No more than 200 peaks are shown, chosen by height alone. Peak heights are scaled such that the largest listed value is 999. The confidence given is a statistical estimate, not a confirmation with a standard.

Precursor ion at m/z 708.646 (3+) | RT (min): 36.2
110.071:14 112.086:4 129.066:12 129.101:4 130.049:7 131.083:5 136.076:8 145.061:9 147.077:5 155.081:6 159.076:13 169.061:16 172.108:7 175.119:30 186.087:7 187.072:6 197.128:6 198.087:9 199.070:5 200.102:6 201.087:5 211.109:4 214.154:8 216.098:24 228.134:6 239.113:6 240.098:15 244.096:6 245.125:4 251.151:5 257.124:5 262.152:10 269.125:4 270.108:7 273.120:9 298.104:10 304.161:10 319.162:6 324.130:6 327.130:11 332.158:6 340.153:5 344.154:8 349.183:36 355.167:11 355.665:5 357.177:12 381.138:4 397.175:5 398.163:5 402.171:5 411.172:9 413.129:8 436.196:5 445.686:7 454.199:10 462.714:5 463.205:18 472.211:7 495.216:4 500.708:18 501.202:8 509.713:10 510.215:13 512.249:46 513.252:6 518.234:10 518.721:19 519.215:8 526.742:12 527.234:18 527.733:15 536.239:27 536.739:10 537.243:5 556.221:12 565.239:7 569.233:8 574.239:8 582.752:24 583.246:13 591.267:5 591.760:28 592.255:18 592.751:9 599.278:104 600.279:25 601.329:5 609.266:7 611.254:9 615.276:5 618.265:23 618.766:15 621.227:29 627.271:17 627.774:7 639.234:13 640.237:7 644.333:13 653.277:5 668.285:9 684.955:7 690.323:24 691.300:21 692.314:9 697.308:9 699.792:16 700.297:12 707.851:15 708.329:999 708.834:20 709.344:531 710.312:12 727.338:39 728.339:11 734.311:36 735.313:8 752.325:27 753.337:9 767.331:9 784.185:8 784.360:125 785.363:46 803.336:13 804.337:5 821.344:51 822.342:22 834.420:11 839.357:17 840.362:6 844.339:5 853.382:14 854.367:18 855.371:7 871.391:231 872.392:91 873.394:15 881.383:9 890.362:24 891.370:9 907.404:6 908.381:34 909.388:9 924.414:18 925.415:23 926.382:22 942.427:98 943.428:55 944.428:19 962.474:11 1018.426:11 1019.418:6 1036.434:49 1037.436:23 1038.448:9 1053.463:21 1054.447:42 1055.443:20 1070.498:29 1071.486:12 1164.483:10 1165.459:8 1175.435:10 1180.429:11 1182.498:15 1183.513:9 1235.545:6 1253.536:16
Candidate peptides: {"EGEDAHLSSQQASGQSYSSR": "99%"}
Chemical formula: C84H130N28O37
Theoretical neutral mass: 2122.9152 Da
Explained intensity: 48%
Cleavages seen: 15 of 19
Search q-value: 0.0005
Measured neutral mass: 2122.916 Da
Peptide ends: one end was not made by the enzyme
Order taken from the database: E1-G2, E3-H6
Explained peaks:
| m/z | ion |
|---|---|
| 871.391 | y8 |
| 784.360 | y7 |
| 599.278 | y5 |
| 942.427 | y9 |
| 872.392 | y8 M+1 |
| 943.428 | y9 M+1 |
| 821.344 | b8-18 |
| 1036.434 | b10-18 |
| 512.249 | y4 |
| 785.363 | y7 M+1 |
| 1054.447 | b10 |
| 727.338 | y6 |
| 734.311 | b7-18 |
| 349.183 | y3 |
| 908.381 | b9-18 |
| 175.119 | y1 |
| 1070.498 | y10 |
| 621.227 | b6-18 |
| 591.760 | b11^2 |
| 752.325 | b7 |
| 600.279 | y5 M+1 |
| 582.752 | b11-18^2 |
| 216.098 | SQ internal |
| 618.265 | b12-18^2 |
| 1037.436 | b10-18 M+1 |
| 925.415 | y9-17 |
| 926.382 | b9 |
| 822.342 | b8-18 M+1 |
| 1053.463 | y10-17 |
| 1055.443 | b10 M+1 |
| 944.428 | y9 M+2 |
| 518.721 | b10-18^2 |
| 854.367 | y8-17 |
| 924.414 | y9-18 |
| 463.205 | y9-17^2 |
| 527.234 | y10-17^2 |
| 839.357 | b8 |
| 627.271 | b12^2 |
| 1253.536 | b12 |
| 169.061 | b2-18 |
| 527.733 | y10-17^2 M+1 |
| 618.766 | b12-18^2 M+1 |
| 873.394 | y8 M+2 |
| 1182.498 | b11 |
| 853.382 | y8-18 |
| 110.071 | immonium H |
| 583.246 | b11-17^2 |
| 639.234 | b6 |
| 159.076 | a2 |
| 526.742 | y10-18^2 |
| 710.312 | y6-17 |
| 355.167 | y6-18^2 |
| 728.339 | y6 M+1 |
| 262.152 | y2 |
| 298.104 | b3-18 |
| 1164.483 | b11-18 |
| 145.061 | SG internal |
| 198.087 | SQ-18 internal |
| 767.331 | y7-17 |
| 909.388 | b9-18 M+1 |
| 411.172 | b8-18^2 |
| 273.120 | SGQ internal |
| 1038.448 | b10-18 M+2 |
| 1165.459 | b11-17 |
| 344.154 | SQQ internal |
| 413.129 | b4-18 |
| 136.076 | immonium Y |
| 735.313 | b7-18 M+1 |
| 519.215 | b10-17^2 |
| 186.087 | GQ internal |
| 855.371 | y8-17 M+1 |
| 627.774 | b12^2 M+1 |
| 172.108 | QA-28 internal |
| 640.237 | b6 M+1 |
| 187.072 | b2 |
| 200.102 | QA internal |
| 513.252 | y4 M+1 |
| 324.130 | DAH internal |
| 1235.545 | b12-18 |
| 332.158 | y3-17 |
| 840.362 | b8 M+1 |
| 462.714 | y9-18^2 |
| 436.196 | y8^2 |
| 591.267 | y11-17^2 |
| 251.151 | HL internal |
| 355.665 | y6-17^2 |
| 257.124 | QQ internal |
| 495.216 | y4-17 |
| 112.086 | immonium R-17 |
| 245.125 | y2-17 |

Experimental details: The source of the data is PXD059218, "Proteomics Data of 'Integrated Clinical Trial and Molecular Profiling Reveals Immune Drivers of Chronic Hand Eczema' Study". Sample origin: Homo sapiens. The sample: material: skin. Proteolysis: trypsin. Fragment spectra were generated by HCD and measured on Orbitrap Exploris 480.